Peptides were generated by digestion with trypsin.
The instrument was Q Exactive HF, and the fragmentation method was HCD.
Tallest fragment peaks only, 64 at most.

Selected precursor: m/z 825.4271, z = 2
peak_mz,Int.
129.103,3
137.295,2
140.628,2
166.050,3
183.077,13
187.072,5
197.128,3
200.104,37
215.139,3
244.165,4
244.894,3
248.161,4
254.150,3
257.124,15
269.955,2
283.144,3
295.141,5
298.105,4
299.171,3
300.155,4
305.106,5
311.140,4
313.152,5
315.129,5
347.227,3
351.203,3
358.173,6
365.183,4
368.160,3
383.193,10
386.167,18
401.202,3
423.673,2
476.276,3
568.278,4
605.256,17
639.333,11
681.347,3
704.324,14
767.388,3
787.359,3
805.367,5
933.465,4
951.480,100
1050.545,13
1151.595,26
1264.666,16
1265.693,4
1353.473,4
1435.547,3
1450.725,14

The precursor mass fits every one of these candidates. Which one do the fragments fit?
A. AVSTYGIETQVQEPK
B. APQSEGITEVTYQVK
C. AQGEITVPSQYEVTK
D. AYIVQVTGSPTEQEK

AQGEITVPSQYEVTK, listed as C. b and y ions that find a matching peak: 1 for A, 0 for B, 13 for C and 0 for D.

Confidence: 0.99
Labelled peaks: 129.103 = y1-H2O, 183.077 = b2-NH3, 187.072 = int(GE), 197.128 = int(VP), 200.104 = b2, 215.139 = int(IT), 248.161 = y2, 257.124 = b3, 295.141 = int(PSQ-H2O), 300.155 = int(GEI), 313.152 = int(PSQ), 315.129 = int(QGE), 347.227 = y3, 358.173 = a4, 368.160 = b4-H2O, 386.167 = b4, 401.202 = int(GEIT), 476.276 = y4, 605.256 = int(PSQYE), 639.333 = y5, 681.347 = b7-H2O, 704.324 = int(PSQYEV), 767.388 = y6, 933.465 = y8-H2O, 951.480 = y8, 1050.545 = y9, 1151.595 = y10, 1264.666 = y11, 1450.725 = y13